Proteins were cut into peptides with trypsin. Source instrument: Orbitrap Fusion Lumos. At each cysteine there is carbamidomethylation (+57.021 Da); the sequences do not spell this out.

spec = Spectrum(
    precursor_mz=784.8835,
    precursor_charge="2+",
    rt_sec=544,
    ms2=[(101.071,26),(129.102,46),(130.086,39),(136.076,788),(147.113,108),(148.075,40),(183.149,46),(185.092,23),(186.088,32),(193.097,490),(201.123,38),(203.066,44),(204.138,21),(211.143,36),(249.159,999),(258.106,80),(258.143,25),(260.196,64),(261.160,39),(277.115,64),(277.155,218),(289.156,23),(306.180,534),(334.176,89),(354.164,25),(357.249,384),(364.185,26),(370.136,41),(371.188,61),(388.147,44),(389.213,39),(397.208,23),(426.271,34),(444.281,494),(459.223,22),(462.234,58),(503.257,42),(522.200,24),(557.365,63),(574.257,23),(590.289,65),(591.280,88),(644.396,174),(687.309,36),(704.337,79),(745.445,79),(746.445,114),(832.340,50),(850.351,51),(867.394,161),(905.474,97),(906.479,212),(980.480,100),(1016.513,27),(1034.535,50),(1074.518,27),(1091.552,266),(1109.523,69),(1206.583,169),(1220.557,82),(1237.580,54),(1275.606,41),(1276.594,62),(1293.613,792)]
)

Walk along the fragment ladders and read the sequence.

Precursor record: m/z 784.8835 | charge 2+ | neutral mass 1567.752 Da.

y ions read from the C-terminal end; the starting point is water plus a proton (19.018):
y1 147.113: +128.095 = K
y2 260.196: +113.083 = L/I
y3 357.249: +97.053 = P
y4 444.281: +87.032 = S
y5 557.365: +113.084 = L/I
y6 644.396: +87.031 = S
y7 745.445: +101.049 = T
y8 905.474: +160.029 = C(+57.02)
Remaining mass between the last y ion and MH+: 663.29 = a gap (residues unknown)

b ladder as read from the N-terminus, with a proton (1.007) as the base:
b2 277.155: +276.148 = possibly L/I + Y
b3 364.185: +87.030 = S

Between the cleavages of b 364.185 and y 905.474, by the precursor mass: 300.11 = possibly H + Y, or N + W

Combined: <276.148>S<300.11>CTSLSPLK. These steps give only the mass of each gap. Read L as L or I.

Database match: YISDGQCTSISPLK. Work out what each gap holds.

276.148 Da is YI, whose residues add up to 276.147.
300.11 Da is DGQ, whose residues add up to 300.107.
Peptide mass: 1567.755 Da (calculated).

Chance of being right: 99%
Fragment assignments: y1 147.113 | y2 260.196 | y3 357.249 | y4 444.281 | y5 557.365 | y6 644.396 | y7 745.445 | y8 905.474 | b2 277.155 | b3 364.185 | y1-H2O 129.102 | y1-NH3 130.086 | y4-H2O 426.271 | y9-NH3 1016.513 | a2 249.159 | internal PL-CO 183.149 | internal SP 185.092 | internal GQ 186.088 | internal IS 201.123 | internal SD 203.066 | internal PL 211.143 | internal SDGQ 388.147 | Imm-Q 101.071 | Imm-Y 136.076